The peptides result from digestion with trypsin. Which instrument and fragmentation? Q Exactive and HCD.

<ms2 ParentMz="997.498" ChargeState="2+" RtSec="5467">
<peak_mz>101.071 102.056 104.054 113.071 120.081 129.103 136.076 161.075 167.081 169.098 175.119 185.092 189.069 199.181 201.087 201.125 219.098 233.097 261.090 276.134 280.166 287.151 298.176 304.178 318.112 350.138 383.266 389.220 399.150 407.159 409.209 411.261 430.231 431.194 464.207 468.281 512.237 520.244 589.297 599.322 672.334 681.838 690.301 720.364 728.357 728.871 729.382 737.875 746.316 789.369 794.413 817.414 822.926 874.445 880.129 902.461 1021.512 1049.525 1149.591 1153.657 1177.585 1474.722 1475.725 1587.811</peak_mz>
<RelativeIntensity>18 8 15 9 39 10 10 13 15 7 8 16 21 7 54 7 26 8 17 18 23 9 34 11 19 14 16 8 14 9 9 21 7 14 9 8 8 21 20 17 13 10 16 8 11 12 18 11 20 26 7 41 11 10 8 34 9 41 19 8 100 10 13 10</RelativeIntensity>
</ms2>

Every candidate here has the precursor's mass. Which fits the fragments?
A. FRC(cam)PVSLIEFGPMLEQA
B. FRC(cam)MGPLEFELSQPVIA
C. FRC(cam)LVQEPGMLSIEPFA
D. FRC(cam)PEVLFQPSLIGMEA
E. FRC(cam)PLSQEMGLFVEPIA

D
Compare the matched b and y ions: 2 for A, 2 for B, 2 for C, 18 for D and 2 for E.

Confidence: high, 99%
Peak labels:
101.071: Imm-Q
102.056: Imm-E
104.054: Imm-M
120.081: Imm-F
161.075: int(GM-CO)
167.081: int(PS-H2O)
185.092: int(PS)
189.069: int(GM)
201.087: y_2-H2O
201.125: int(SL)
219.098: y_2
233.097: int(ME-CO)
261.090: int(ME)
276.134: int(FQ)
280.166: int(PSL-H2O)
287.151: b_2-NH3
298.176: int(PSL)
304.178: b_2
318.112: int(GME)
350.138: y_3
389.220: int(LFQ)
407.159: y_4
411.261: int(PSLI)
431.194: int(IGME)
464.207: b_3
468.281: int(PSLIG)
520.244: y_5
589.297: b_9²⁺
599.322: int(PSLIGM)
672.334: b_11-H2O²⁺
690.301: b_5
720.364: y_7
728.871: b_12-H2O²⁺
737.875: b_12²⁺
789.369: b_6
794.413: b_13²⁺
817.414: y_8
822.926: b_14²⁺
902.461: b_7
1049.525: b_8
1149.591: a_9
1177.585: b_9
1587.811: b_13